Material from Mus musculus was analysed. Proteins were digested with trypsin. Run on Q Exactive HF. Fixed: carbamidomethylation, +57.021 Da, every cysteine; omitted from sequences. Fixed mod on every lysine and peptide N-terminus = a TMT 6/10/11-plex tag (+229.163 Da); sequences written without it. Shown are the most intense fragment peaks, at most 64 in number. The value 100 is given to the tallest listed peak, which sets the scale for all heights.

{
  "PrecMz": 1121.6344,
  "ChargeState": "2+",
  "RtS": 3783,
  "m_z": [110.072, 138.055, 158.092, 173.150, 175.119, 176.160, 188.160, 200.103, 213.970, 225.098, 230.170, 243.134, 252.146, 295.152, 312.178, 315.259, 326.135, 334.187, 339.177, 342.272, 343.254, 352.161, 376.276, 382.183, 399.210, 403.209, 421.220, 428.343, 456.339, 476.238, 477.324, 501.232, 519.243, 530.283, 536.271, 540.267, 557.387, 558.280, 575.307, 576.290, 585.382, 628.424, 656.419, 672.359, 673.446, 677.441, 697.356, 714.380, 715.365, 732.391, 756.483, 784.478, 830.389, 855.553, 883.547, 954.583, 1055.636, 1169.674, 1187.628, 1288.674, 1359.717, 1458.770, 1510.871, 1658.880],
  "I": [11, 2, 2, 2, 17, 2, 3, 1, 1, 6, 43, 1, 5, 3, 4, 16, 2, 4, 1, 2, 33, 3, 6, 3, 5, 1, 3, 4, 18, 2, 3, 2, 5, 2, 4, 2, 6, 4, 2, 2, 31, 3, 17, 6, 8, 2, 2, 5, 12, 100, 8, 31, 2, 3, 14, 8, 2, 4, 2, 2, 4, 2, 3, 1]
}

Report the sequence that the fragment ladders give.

The precursor ion at m/z 1121.6344 carries charge 2+, so its neutral mass is 2241.254 Da.

y series, read from the C-terminus, beginning at water plus a proton (19.018):
y1 175.119: +156.101 = R
y2 312.178: +137.059 = H
y3 399.210: +87.032 = S
y4 536.271: +137.061 = H
y6 732.391: +196.120 = tentatively P + V, order unknown
y ion 1187.628: +455.237 = a gap, not read here
y ion 1288.674: +101.046 = T
y ion 1359.717: +71.043 = A
Beyond the last y ion, up to the whole peptide (MH+): 882.54 = a gap, not read here

The b ions, taken from the N-terminus, build up from a proton (1.007):
b1 343.254: +342.247 = L/I with the terminal +229.16
b2 456.339: +113.085 = L/I
b3 585.382: +129.043 = E
b4 656.419: +71.037 = A
b5 784.478: +128.059 = Q
b6 883.547: +99.069 = V
b7 954.583: +71.036 = A
b8 1055.636: +101.053 = T
b ion 1169.674: +114.038 = a gap consistent with N, or G + G
b ion 1510.871: +341.197 = a gap, not read here

From these steps alone: LLEAQVAT(114.038 Da)(341.197 Da)(196.120 Da)HSHR. Read L as L or I.

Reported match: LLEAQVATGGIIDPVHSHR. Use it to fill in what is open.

Gap 114.038 -> GG (114.043)
Gap 341.197 -> IID (341.195)
Gap 196.120 -> PV (196.121)
Total: 2241.243 Da calculated, 2241.254 Da from the precursor.

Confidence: 99%
Ions assigned: 175.119 [y1], 312.178 [y2], 399.210 [y3], 536.271 [y4], 732.391 [y6], 1187.628 [y11], 1288.674 [y12], 1359.717 [y13], 343.254 [b1], 456.339 [b2], 585.382 [b3], 656.419 [b4], 784.478 [b5], 883.547 [b6], 954.583 [b7], 1055.636 [b8], 1169.674 [b10], 1510.871 [b13], 158.092 [y1-NH3], 295.152 [y2-NH3], 382.183 [y3-NH3], 519.243 [y4-NH3], 714.380 [y6-H2O], 715.365 [y6-NH3], 830.389 [y7-NH3], 315.259 [a1], 428.343 [a2], 557.387 [a3], 628.424 [a4], 756.483 [a5], 855.553 [a6], 200.103 [int AQ], 225.098 [int HS], 243.134 [int LE], 334.187 [int PVH], 421.220 [int PVHS], 558.280 [int PVHSH], 110.072 [immonium H], 230.170 [cleaved tag]